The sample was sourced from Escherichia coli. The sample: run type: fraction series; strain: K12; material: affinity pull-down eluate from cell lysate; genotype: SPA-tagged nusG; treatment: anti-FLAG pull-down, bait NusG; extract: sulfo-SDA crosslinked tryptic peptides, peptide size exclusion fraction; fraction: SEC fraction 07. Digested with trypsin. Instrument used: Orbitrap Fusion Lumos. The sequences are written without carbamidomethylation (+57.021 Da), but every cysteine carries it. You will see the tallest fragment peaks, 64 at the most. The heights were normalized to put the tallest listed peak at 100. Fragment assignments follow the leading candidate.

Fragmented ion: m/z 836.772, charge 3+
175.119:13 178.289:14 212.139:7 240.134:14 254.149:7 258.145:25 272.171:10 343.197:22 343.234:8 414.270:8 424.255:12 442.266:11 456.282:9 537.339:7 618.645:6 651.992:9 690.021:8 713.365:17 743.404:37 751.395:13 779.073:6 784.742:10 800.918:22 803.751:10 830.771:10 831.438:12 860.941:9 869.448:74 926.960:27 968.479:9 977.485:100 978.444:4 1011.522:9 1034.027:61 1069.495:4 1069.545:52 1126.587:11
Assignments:
175.119	y1 +R
743.404	y14²⁺
800.918	y15²⁺ +D
869.448	y16²⁺ +H
926.960	y17²⁺ +D
977.485	y18²⁺ +T
1034.027	y19²⁺ +I
1069.545	y20²⁺ +A
784.742	y22³⁺ +TL
803.751	y23³⁺ +G
258.145	b3 +VGT
442.266	b5 +LA
1011.522	y9-NH3
860.941	y16-NH3²⁺
968.479	y18-H2O²⁺
240.134	b3-H2O
424.255	b5-H2O
537.339	b6-H2O
414.270	a5
830.771	precursor-H2O³⁺
343.197	internal-GTLA
Proposed peptide: VGTLAITDHDTTAAIAPAREEISR
Posterior probability: 90%
Modifications: none; Share of listed intensity explained: 79%; Backbone bonds with an ion: 11 of 23; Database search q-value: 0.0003; Protein: 5'-3' exoribonuclease Rnm (rnm, P77766); Measured neutral mass: 2507.294 Da